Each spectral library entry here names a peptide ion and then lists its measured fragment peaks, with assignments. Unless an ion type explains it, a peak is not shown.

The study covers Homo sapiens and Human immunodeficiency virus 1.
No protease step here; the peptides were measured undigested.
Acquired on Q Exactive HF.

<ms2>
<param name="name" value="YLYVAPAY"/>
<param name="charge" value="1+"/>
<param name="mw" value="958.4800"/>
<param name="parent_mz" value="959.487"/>
<mz>235.108 240.134 249.160 253.118 277.155 334.176 350.171 376.223 421.208 440.218 447.260 511.290 520.276 539.287 582.328 610.323 778.410</mz>
<intensity>4 6 5 5 16 19 100 9 47 32 40 9 3 18 18 25 3</intensity>
<assignment>"y2-H2O" "int APA" "a2" "y2" "b2" "int YVA" "y3" "int LYV" "y4" "b3" "int LYVA" "a4" "y5" "b4" "a5" "b5" "b7"</assignment>
</ms2>
Estimated probability: 99%